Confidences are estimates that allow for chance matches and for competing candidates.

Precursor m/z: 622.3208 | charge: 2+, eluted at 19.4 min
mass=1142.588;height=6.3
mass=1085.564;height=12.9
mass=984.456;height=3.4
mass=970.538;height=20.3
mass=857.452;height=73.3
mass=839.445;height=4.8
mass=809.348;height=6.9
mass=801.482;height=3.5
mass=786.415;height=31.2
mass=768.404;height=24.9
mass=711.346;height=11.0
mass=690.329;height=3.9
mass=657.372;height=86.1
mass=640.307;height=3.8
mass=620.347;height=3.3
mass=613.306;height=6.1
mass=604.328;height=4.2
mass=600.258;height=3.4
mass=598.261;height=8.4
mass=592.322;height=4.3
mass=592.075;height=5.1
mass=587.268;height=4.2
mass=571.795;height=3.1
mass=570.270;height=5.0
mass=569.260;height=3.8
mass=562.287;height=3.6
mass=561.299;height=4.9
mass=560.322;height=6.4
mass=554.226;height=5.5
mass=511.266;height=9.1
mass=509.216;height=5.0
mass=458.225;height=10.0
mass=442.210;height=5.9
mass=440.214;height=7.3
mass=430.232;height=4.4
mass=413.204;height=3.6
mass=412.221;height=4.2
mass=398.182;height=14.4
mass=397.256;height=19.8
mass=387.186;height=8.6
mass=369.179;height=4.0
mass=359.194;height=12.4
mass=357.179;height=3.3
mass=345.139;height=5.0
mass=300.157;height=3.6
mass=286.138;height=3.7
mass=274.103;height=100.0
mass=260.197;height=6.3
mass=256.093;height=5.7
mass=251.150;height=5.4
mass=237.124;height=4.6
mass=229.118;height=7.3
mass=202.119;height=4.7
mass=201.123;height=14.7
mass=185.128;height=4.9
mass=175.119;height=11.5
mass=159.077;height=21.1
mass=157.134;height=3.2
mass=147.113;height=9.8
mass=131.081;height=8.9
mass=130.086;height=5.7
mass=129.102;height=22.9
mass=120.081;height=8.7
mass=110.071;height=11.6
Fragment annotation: 147.113: y1, 260.197: y2, 397.256: y3, 560.322: y4, 657.372: y5, 786.415: y6, 857.452: y7, 970.538: y8, 1085.564: y9, 1142.588: y10, 571.795: y10²⁺, 159.077: b2, 274.103: b3, 387.186: b4, 458.225: b5, 587.268: b6, 129.102: y1-H2O, 130.086: y1-NH3, 768.404: y6-H2O, 839.445: y7-H2O, 256.093: b3-H2O, 369.179: b4-H2O, 440.214: b5-H2O, 569.260: b6-H2O, 131.081: a2, 359.194: a4, 430.232: a5, 157.134: internal LA-CO, 185.128: internal LA, 201.123: internal DL-CO, 229.118: internal DL, 251.150: internal HL, 286.138: internal GDL, 300.157: internal DLA, 357.179: internal GDLA, 398.182: internal PYH, 511.266: internal PYHL, 110.071: imm(H)
Putative peptide: TGDLAEPYHLK
How sure: very strong, 99%
Molecular formula: C56H86N14O18
Calculated mass: 1242.6245 Da
Bonds covered: 10 of 10
Protein match: Pyruvate kinase (Amuc_0431, B2UNF7)
Location: 80-90
Taxon: Akkermansia muciniphila

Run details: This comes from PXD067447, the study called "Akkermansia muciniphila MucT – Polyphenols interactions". Material from Akkermansia muciniphila ATCC BAA-835 was analysed. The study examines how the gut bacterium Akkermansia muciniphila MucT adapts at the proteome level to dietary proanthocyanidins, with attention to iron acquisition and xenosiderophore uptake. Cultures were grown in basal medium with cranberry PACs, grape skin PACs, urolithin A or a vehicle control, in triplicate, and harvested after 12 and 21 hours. Recorded for this sample: strain: MucT (ATCC BAA-835); material: cells; medium: basal medium; treatment: vehicle control; time: 12 h. The peptides result from digestion with trypsin. The spectra come from Orbitrap Exploris 480, and fragmentation was by HCD.